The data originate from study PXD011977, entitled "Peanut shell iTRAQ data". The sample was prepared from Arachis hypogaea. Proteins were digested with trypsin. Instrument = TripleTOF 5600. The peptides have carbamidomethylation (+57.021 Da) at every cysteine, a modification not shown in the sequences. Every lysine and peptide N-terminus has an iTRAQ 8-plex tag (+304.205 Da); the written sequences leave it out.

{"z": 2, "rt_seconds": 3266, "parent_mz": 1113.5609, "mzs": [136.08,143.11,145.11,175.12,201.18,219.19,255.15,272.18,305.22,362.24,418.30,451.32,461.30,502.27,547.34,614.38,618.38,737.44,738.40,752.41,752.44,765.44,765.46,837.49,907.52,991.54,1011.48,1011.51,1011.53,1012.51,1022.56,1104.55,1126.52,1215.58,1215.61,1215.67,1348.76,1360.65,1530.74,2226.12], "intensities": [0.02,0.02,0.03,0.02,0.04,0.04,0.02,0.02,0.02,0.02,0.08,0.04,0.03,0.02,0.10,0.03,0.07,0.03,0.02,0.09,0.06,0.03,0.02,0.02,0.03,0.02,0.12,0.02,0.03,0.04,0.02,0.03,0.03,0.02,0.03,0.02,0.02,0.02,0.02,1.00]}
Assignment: LEAFTSFN[Deamidated]GSDFYGLPR [0.98]
Monoisotopic mass: 2225.0948 Da
Matched intensity: 26%
Bonds covered: 8 of 16
Order not fixed by the main ion series: T5-F7, G9-D11, F12-P16
Assigned peaks: y(1) 175.12 | y(6) 752.41 | y(9) 1011.48 | y(10) 1126.52 | b(1) 418.30 | b(2) 547.34 | b(3) 618.38 | b(4) 765.44 | b(8) 1215.61 | parent-18(2+) 1104.55 | immonium Y 136.08